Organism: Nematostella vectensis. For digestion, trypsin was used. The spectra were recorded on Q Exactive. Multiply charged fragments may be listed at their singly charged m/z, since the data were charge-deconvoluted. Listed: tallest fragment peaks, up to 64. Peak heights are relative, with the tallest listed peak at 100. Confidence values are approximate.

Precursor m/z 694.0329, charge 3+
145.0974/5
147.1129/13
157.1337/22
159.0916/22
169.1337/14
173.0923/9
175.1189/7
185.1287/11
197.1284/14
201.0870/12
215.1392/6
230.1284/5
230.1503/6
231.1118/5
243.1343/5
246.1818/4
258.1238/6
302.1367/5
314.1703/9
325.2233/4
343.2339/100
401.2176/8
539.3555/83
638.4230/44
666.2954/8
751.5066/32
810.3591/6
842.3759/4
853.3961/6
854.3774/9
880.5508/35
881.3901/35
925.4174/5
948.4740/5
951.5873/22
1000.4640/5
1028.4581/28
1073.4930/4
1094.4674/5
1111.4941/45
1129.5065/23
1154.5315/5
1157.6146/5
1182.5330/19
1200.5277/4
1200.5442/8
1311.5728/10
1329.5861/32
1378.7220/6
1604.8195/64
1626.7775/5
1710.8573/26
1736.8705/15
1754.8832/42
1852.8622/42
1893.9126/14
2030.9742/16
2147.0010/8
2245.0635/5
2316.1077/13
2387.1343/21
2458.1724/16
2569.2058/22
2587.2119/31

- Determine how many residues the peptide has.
  Length: 20 residues.

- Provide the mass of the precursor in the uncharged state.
  Evaluating 3 × (m/z − 1.00728) gives 2079.077 Da.

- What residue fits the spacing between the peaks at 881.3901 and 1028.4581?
  Gap: 147.0680 | Match: phenylalanine (F) | Residue mass: 147.0684

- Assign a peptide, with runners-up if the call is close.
  WAAAHESGAFTAEIVPVPVK, probability 0.98

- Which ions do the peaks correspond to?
  - 145.0974: int(TA-CO)
- 147.1129: y1
- 159.0916: immonium W
- 169.1337: int(VP-CO)
- 173.0923: int(TA)
- 197.1284: int(VP)
- 201.0870: int(AE)
- 215.1392: int(EI-CO)
- 230.1284: a2
- 243.1343: int(EI)
- 246.1818: y2
- 258.1238: b2
- 302.1367: int(TAE)
- 314.1703: int(AEI)
- 325.2233: y3-H2O
- 343.2339: y3
- 539.3555: y5
- 638.4230: y6
- 666.2954: b6
- 751.5066: y7
- 810.3591: b8
- 853.3961: a9
- 880.5508: y8
- 881.3901: b9
- 951.5873: y9
- 1000.4640: a10
- 1028.4581: b10
- 1111.4941: b11-H2O
- 1129.5065: b11
- 1182.5330: b12-H2O
- 1200.5442: b12
- 1311.5728: b13-H2O
- 1329.5861: b13

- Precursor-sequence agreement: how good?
  Calculated m/z: 694.0336; error: -1.0 ppm.

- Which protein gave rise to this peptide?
  Uncharacterized protein (NEMVEDRAFT_v1g188937, A7SEN0), residues 190 to 209.

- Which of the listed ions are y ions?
  y1, y2, y3, y5, y6, y7, y8 and y9.